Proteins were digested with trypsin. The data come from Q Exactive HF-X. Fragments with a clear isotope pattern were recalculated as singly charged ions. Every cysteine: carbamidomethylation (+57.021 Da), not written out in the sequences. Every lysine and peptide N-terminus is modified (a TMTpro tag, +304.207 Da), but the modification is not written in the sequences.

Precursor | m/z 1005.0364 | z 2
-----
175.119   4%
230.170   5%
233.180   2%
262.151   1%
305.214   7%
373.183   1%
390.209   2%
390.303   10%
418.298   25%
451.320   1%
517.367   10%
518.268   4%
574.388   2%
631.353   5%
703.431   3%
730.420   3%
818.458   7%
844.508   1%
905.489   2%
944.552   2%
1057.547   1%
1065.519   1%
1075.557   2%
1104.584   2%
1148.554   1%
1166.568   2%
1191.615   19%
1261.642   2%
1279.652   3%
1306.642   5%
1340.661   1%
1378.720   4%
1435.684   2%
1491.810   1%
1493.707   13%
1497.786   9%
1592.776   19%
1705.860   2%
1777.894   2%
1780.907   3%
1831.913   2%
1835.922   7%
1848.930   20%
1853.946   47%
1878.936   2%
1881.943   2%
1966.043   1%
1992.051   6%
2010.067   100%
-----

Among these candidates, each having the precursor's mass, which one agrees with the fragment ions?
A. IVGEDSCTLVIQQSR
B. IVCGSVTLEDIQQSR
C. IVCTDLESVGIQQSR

Answer: A

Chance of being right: 99%
Peak assignments: y1 175.119; y2 262.151; intact tag 305.214; y3-NH3 373.183; y3 390.209; a1 390.303; b1 418.298; b2 517.367; y4 518.268; b3 574.388; y5 631.353; b4 703.431; y6 730.420; b5 818.458; b6 905.489; y8 944.552; b7 1065.519; y9 1104.584; b8-H2O 1148.554; b8 1166.568; y10 1191.615; b9-H2O 1261.642; b9 1279.652; y11 1306.642; b10 1378.720; y12 1435.684; b11 1491.810